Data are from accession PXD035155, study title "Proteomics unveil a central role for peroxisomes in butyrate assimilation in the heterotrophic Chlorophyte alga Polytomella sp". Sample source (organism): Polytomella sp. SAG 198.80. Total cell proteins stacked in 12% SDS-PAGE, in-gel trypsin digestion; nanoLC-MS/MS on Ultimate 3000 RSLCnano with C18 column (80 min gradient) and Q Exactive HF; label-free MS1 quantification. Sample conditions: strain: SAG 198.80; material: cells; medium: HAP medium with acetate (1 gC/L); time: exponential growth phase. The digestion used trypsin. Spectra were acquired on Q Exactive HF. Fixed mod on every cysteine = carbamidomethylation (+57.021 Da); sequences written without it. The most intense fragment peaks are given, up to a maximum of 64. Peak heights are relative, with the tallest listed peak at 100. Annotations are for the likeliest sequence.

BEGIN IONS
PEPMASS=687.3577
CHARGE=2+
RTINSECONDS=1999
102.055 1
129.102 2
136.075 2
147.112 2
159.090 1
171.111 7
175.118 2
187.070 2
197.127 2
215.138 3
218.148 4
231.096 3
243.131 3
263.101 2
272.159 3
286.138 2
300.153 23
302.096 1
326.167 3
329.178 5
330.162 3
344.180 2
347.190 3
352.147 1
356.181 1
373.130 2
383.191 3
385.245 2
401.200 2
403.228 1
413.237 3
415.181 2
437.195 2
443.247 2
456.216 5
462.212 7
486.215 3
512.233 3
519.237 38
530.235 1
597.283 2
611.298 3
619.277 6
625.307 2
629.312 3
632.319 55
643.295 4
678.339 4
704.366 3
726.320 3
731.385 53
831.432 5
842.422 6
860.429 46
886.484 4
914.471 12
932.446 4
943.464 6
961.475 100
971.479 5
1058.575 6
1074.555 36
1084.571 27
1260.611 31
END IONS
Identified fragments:
mz,ion
147.112,y1 +K
218.148,y2 +A
347.190,y3 +E
462.212,y4 +D
519.237,y5 +G
632.319,y6 +L
731.385,y7 +V
860.429,y8 +E
961.475,y9 +T
1074.555,y10 +L
1260.611,y12 +GE
171.111,b2 +LG
300.153,b3 +E
413.237,b4 +L
129.102,y1-H2O
329.178,y3-H2O
330.162,y3-NH3
842.422,y8-H2O
943.464,y9-H2O
272.159,a3
187.070,int. GE
197.127,int. LT-H2O
215.138,int. LT
231.096,int. TE
243.131,int. EL
286.138,int. LGD
302.096,int. GDE
326.167,int. ELT-H2O
344.180,int. ELT
373.130,int. GDEA
401.200,int. GELT
415.181,int. LGDE
443.247,int. LTEV
102.055,imm E
Possible peptides: {"LGELTEVLGDEAK": "99%"}
Modified residues: none
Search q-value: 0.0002
Precursor neutral mass: 1372.701 Da
Residues the ladder does not order: none